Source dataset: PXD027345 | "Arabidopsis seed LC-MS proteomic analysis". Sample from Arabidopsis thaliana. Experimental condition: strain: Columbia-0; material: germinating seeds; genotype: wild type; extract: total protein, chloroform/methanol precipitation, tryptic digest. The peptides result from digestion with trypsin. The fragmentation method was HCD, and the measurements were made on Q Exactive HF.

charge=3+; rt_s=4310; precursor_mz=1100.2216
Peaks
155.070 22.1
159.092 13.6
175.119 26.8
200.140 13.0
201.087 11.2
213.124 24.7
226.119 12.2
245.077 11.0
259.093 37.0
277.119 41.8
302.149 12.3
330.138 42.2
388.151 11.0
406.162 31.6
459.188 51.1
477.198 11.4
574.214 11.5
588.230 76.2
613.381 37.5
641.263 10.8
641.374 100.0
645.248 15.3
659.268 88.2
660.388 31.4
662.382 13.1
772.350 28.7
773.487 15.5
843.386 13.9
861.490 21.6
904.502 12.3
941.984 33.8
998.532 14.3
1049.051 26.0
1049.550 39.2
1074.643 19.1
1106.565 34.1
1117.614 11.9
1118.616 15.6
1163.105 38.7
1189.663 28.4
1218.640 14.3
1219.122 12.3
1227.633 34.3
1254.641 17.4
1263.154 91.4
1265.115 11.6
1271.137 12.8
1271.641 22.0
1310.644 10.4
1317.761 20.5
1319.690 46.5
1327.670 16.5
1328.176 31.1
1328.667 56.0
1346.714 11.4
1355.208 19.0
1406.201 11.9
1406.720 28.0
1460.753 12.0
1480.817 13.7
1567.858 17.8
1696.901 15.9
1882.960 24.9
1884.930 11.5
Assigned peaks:
| m/z | ion |
|---|---|
| 175.119 | y1 |
| 660.388 | y5 |
| 1074.643 | y9 |
| 1189.663 | y10 |
| 1317.761 | y11 |
| 1480.817 | y12 |
| 1567.858 | y13 |
| 1696.901 | y14 |
| 1882.960 | y16 |
| 941.984 | y16++ |
| 998.532 | y17++ |
| 1049.051 | y18++ |
| 1106.565 | y19++ |
| 1163.105 | y20++ |
| 1227.633 | y21++ |
| 1271.137 | y22++ |
| 1327.670 | y23++ |
| 574.214 | b5 |
| 645.248 | b6 |
| 1218.640 | y21-H2O++ |
| 1219.122 | y21-NH3++ |
| 302.149 | a3 |
| 1049.550 | y18++ isotope |
| 1271.641 | y22++ isotope |
| 1328.176 | y23++ isotope |
| 1328.667 | y23++ 2nd isotope |
Candidate: (pyro)-QAFDEAISELDTLGEESYKDSTLIMQLLR
Probability correct: 90%
Modifications: cyclisation to pyroglutamate on the N-terminus
Chemical formula: C144H228N34O52S
Error: +14.2 ppm
Bond coverage: 17 of 28
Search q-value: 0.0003